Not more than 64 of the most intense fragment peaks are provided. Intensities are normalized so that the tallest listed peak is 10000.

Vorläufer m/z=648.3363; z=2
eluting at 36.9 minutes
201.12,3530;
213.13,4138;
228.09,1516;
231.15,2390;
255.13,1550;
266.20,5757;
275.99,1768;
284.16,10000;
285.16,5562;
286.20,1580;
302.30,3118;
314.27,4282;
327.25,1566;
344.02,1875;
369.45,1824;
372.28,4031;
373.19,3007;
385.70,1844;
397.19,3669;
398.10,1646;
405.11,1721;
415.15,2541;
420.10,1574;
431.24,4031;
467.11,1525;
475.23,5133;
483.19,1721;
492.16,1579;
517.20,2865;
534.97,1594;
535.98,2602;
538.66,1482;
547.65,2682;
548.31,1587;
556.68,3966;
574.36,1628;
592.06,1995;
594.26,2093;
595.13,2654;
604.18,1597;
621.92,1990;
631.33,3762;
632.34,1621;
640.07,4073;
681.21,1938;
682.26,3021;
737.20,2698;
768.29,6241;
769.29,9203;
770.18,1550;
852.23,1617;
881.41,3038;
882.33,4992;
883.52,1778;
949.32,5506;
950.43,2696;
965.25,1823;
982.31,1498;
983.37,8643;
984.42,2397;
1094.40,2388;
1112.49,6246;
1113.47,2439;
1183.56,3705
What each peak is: 284.16 is y2 +HK; 431.24 is y3 +F; 594.26 is y4 +Y; 681.21 is y5 +S; 768.29 is y6 +S; 881.41 is y7 +L; 592.06 is y10^2 +AET; 314.27 is b3 +LAE; 415.15 is b4 +T; 266.20 is y2-H2O; 397.19 is b4-H2O
Candidate: LAETLSSYFHK - 0.99
Mods: none; Formula: C60H90N14O18; Backbone bonds with an ion: 8 of 10; Species: Bacillus subtilis; Measured neutral mass: 1294.658 Da

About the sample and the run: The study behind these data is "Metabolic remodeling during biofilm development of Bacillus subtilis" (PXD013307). organism=Bacillus subtilis subsp. subtilis NCIB 3610 = ATCC 6051 = DSM 10. The peptides come from proteins digested with trypsin. The method of fragmentation was HCD. The fragment scans are low resolution (about ±0.5 m/z).